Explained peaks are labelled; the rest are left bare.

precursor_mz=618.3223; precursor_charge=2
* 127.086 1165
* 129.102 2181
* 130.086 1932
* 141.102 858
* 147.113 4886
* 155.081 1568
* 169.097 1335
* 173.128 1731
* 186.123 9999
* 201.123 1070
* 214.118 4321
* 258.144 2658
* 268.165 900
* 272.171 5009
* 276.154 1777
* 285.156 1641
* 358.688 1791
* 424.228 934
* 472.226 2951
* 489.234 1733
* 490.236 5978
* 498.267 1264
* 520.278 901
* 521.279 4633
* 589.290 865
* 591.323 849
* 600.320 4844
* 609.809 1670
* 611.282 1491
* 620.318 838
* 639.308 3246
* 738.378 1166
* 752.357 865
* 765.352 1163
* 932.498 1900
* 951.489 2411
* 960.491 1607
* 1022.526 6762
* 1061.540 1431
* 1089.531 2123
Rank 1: unassigned

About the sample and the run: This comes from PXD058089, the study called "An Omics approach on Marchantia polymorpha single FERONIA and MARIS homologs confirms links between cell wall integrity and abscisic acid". The sample was prepared from Marchantia polymorpha. Recorded for this sample: run type: fraction series; material: thallus with rhizoids; pooled conditions: Tak-1, Tak-2, Mpfer-1, Mpmri-1; extract: strong cation exchange fractionation; fraction: SCX fraction 6. The peptides come from proteins digested with trypsin. Instrument used: Q Exactive Plus. Fragmentation used: HCD.